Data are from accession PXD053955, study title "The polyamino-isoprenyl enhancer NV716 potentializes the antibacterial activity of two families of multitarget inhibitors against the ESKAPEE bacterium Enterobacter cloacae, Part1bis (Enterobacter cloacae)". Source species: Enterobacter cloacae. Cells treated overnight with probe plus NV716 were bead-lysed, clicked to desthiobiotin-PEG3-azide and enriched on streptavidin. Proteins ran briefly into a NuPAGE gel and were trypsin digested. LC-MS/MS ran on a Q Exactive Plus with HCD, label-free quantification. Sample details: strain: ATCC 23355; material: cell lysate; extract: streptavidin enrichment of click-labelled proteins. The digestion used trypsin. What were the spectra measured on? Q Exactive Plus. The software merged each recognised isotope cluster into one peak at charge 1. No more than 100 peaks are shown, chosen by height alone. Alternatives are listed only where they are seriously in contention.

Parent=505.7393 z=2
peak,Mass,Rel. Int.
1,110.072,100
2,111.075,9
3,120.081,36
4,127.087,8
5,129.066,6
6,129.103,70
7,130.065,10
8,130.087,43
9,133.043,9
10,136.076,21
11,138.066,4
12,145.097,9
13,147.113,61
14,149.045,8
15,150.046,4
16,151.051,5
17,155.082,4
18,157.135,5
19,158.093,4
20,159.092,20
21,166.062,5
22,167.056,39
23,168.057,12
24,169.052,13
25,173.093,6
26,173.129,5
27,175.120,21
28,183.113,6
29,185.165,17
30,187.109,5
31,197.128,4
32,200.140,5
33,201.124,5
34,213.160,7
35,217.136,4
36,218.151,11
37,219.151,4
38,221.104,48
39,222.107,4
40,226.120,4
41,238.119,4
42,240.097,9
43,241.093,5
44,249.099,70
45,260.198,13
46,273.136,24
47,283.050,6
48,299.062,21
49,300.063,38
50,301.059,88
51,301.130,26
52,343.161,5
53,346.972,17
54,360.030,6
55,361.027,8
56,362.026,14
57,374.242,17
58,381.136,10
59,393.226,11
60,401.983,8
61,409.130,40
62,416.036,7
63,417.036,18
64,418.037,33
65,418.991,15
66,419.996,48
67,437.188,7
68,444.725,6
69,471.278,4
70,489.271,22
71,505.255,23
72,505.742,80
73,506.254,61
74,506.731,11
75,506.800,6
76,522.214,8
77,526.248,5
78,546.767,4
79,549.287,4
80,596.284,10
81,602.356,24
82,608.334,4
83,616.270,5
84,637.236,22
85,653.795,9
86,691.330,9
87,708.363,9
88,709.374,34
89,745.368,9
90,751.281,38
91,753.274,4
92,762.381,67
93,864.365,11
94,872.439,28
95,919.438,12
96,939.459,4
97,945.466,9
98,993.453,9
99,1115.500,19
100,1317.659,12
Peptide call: [Gln->pyro-Glu]-QHC[Carbamidomethyl]LDNLK 99%
Modified residues: cyclisation to pyroglutamate on the N-terminus and carbamidomethylation on C3
Bond coverage: 6 of 7
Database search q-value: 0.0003
Measured neutral mass: 1009.464 Da
Order not fixed by the main ion series: Q1-H2
Marked peaks: 147.11 [y(1)]; 260.20 [y(2)]; 374.24 [y(3)]; 489.27 [y(4)]; 602.36 [y(5)]; 762.38 [y(6)]; 249.10 [b(2)]; 409.13 [b(3)]; 522.21 [b(4)]; 637.24 [b(5)]; 751.28 [b(6)]; 864.37 [b(7)]; 129.10 [y(1)-H2O]; 130.09 [y(1)-NH3]; 745.37 [y(6)-NH3]; 221.10 [a(2)]; 381.14 [a(3)]; 505.74 [precursor^2+]; 343.16 [internal LDN]; 110.07 [imm(H)]; 133.04 [imm(C(cam))]; 111.08 [imm(H) iso1]; 222.11 [a(2) iso1]